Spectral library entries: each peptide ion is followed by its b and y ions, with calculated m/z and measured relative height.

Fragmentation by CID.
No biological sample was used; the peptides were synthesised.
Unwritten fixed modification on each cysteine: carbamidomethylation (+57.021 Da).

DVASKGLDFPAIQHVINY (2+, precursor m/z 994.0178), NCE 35
286.1397[1] b3
373.1718[7] b4
409.2082[3] y3
501.2667[10] b5
508.2766[2] y4
515.7639[2] b10++
527.7877[1] y9++
551.2824[1] b11++
558.2882[5] b6
601.3218[2] y10++
645.3355[19] y5
658.8353[3] y11++
671.3723[20] b7
715.3774[3] y12++
740.3832[38] b14++
743.8881[2] y13++
773.3940[14] y6
786.3992[75] b8
789.9174[44] b15++
807.9355[8] y14++
846.4594[53] b16++
851.4516[19] y15++
886.4781[29] y7
903.4809[69] b17++
933.4677[42] b9
936.5043[38] y17++
957.5153[11] y8
1030.5204[3] b10
1054.5680[74] y9
1101.5575[9] b11
1201.6365[100] y10
1214.6416[26] b12
1316.6633[26] y11
1342.7002[23] b13
1429.7474[9] y12
1479.7590[9] b14
1486.7689[37] y13
1578.8275[7] b15
1614.8639[3] y14
1701.8959[2] y15

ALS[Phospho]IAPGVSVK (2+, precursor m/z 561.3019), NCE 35
185.1284[8] b2
246.1812[2] y2
293.6816[2] y6++
329.2001[2] y7++
333.2133[16] y3
352.1268[10] b3
432.2816[1] y4
465.2109[2] b4
469.2414[5] y9++
489.3031[3] y5
525.7834[5] y10++
536.2480[23] b5
586.3559[100] y6
657.3930[78] y7
770.4771[14] y8
789.3906[5] b8
937.4754[25] y9
975.4911[2] b10

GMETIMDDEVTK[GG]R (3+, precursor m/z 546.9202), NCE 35
189.0692[6] b2
259.6559[1] y3++
309.1901[2] y4++
318.1118[3] b3
417.2568[2] y2
419.1595[3] b4
431.2249[4] y6++
488.7383[6] y7++
518.3045[12] y3
532.2435[7] b5
554.2586[17] y8++
610.8006[10] y9++
617.3729[4] y4
661.3245[41] y10++
663.2841[2] b6
725.8458[100] y11++
746.4155[2] y5
861.4424[1] y6

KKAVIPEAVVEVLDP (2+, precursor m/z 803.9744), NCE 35
427.3027[3] b4
518.3317[1] b10++
540.3868[19] b5
582.8530[4] b11++
632.3872[12] b12++
637.4396[1] b6
671.3610[3] y6
688.9292[22] b13++
739.9269[1] y14++
746.4427[100] b14++
766.4822[5] b7
770.4294[3] y7
837.5193[6] b8
841.4666[1] y8
936.5877[4] b9
970.5092[1] y9
1035.6561[5] b10
1067.5619[10] y10
1164.6987[4] b11
1180.6460[1] y11
1263.7671[3] b12
1376.8512[3] b13

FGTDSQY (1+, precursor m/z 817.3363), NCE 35
306.1448[2] b3
310.1397[4] y2
397.1718[9] y3
421.1718[30] b4
508.2038[16] b5
512.1987[1] y4
613.2464[10] y5
636.2624[100] b6
670.2679[2] y6

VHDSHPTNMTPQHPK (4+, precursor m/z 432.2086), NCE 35
220.1004[2] b4++
237.1346[7] b2
244.1656[10] y2
288.6299[4] b5++
303.6715[31] y5++
352.1616[7] b3
354.1954[3] y6++
374.1662[21] b10+++
381.2245[4] y3
384.1940[21] y10+++
406.5171[1] b11+++
419.7156[5] y7++
444.7016[41] b8++
458.8910[7] y12+++
476.7371[2] y8++
494.8896[18] b13+++
497.2333[12] y13+++
509.2831[5] y4
510.2218[100] b9++
527.2609[4] y9++
542.9196[9] y14+++
560.7457[15] b10++
576.2525[19] b5
606.3358[99] y5
673.3052[5] b6
707.3835[2] y6

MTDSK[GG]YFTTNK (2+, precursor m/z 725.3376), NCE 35
233.0954[6] b2
261.1557[13] y2
348.1224[10] b3
362.2034[27] y3
435.1544[7] b4
463.2511[79] y4
508.2640[7] y7++
544.7395[2] b8++
551.7800[36] y8++
609.2935[48] y9++
610.3195[95] y5
652.2848[5] b10++
659.8173[62] y10++
677.2923[34] b5
773.3828[100] y6
840.3557[41] b6
987.4241[59] b7
1015.5207[25] y7
1088.4717[29] b8
1102.5527[37] y8
1189.5194[16] b9
1217.5797[32] y9
1303.5624[13] b10
1318.6273[8] y10

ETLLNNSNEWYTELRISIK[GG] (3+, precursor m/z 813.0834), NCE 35
261.1557[25] y1
344.1816[8] b3
365.7321[2] y5++
374.2398[20] y2
422.2742[2] y6++
457.2657[7] b4
461.2718[14] y3
486.7955[3] y7++
537.3193[11] y8++
571.3086[4] b5
574.3559[15] y4
618.8510[6] y9++
685.3515[6] b6
711.8906[12] y10++
730.4570[24] y5
772.3835[4] b7
776.4119[16] y11++
833.4334[18] y12++
843.5411[15] y6
876.9494[27] y13++
886.4265[4] b8
932.4472[6] b15++
933.9709[54] y14++
972.5837[12] y7
988.9893[6] b16++
990.9923[100] y15++
1015.4691[10] b9
1032.5052[1] b17++
1047.5343[82] y16++
1073.6313[13] y8
1089.0472[10] b18++
1104.0764[31] y17++
1154.6002[2] y18++
1201.5483[4] b10
1236.6947[7] y9
1422.7739[2] y10
1594.7020[1] b13